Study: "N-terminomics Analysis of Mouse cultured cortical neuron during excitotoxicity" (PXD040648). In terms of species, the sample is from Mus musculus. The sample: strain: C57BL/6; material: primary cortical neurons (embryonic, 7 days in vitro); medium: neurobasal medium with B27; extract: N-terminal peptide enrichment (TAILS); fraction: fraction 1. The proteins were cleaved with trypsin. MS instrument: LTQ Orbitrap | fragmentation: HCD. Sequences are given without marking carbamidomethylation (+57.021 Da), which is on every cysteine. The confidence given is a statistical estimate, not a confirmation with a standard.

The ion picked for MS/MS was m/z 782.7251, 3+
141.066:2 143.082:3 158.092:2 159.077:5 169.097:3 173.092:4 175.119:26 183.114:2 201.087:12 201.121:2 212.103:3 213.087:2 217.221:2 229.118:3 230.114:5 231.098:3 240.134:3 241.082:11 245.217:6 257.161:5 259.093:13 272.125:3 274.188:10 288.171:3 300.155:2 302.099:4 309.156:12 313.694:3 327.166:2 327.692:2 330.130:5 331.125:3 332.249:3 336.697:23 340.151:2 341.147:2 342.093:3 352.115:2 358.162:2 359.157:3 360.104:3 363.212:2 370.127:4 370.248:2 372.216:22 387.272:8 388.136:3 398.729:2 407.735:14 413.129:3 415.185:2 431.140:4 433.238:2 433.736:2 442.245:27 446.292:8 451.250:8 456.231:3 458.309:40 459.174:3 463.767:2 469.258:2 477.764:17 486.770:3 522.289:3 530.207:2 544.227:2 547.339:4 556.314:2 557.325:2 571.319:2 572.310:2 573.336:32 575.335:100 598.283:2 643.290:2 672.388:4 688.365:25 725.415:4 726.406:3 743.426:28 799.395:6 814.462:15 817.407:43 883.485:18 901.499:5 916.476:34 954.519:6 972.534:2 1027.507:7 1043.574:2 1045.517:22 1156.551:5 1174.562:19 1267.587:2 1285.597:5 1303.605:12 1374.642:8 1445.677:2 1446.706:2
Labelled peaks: 175.119 y1; 274.188 y2; 387.272 y3; 458.309 y4; 573.336 y5; 688.365 y6; 817.407 y7; 916.476 y8; 1045.517 y9; 1174.562 y10; 1303.605 y11; 1374.642 y12; 1445.677 y13; 245.217 b2; 332.249 b3; 446.292 b4; 575.335 b5; 672.388 b6; 743.426 b7; 814.462 b8; 901.499 b9; 972.534 b10; 1043.574 b11; 158.092 y1-NH3; 257.161 y2-NH3; 370.248 y3-NH3; 556.314 y5-NH3; 799.395 y7-H2O; 1027.507 y9-H2O; 1156.551 y10-H2O; 1285.597 y11-H2O; 557.325 b5-H2O; 725.415 b7-H2O; 883.485 b9-H2O; 954.519 b10-H2O; 217.221 a2; 547.339 a5; 141.066 int AS-H2O; 143.082 int AA; 159.077 int AS; 169.097 int PA; 173.092 int AE-CO; 201.087 int AE; 212.103 int AAS-H2O; 229.118 int EV; 230.114 int AAS; 231.098 int EE-CO; 240.134 int PAA; 241.082 int EE-H2O; 259.093 int EE; 272.125 int AAE; 300.155 int DAL; 302.099 int DDA; 327.166 int PAAS; 330.130 int AEE; 331.125 int SNE; 340.151 int EEV-H2O; 341.147 int NEP; 342.093 int EDD-H2O; 358.162 int EEV; 359.157 int SAAE; 360.104 int EDD; 370.127 int EEE-H2O; 388.136 int EEE; 415.185 int DDAL; 431.140 int EDDA; 459.174 int AEEE
Rank 1: (+32.06)-VLSNEPAASAAEEEVEDDALVR
Posterior probability: 90%
Chemical formula: C98H156[2H]4N26O40
Backbone bonds with an ion: 20 of 21
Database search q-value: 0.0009
Source protein: Tubulin-specific chaperone D (Tbcd, Q8BYA0)
Taxon: Mus musculus
Residues the ladder does not order: V1-L2